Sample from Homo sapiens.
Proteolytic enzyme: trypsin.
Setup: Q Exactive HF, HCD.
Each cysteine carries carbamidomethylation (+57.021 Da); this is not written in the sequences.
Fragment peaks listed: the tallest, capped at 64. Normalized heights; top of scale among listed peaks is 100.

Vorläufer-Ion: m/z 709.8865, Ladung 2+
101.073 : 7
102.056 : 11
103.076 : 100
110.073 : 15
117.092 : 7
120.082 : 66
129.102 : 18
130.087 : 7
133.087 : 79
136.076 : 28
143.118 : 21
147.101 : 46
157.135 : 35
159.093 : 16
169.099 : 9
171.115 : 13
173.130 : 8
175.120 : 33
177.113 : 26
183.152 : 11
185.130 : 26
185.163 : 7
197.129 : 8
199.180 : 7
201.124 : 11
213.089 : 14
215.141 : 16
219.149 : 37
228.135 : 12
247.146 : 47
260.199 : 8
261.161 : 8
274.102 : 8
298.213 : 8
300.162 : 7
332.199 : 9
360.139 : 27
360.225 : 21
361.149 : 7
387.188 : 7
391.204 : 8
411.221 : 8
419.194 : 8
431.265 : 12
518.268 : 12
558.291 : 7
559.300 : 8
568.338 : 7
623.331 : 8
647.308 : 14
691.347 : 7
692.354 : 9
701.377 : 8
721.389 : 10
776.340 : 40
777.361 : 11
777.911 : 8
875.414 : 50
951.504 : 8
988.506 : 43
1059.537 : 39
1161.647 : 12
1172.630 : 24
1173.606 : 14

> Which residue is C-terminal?
Arginine, symbol R.

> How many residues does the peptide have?
12 amino acid residues.

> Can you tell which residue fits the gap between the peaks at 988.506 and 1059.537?
The spacing comes out at 71.031. That corresponds to alanine (A), residue mass 71.037.

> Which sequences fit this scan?
VFLALVEEVEDR - almost certain

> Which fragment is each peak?
175.120 y1; 419.194 y3; 518.268 y4; 647.308 y5; 776.340 y6; 875.414 y7; 988.506 y8; 1059.537 y9; 1172.630 y10; 247.146 b2; 360.225 b3; 431.265 b4; 219.149 a2; 701.377 p-NH3²⁺; 298.213 internal LAL; 332.199 internal FLA; 102.056 imm. E; 120.082 imm. F

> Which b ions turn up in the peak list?
b2, b3 and b4.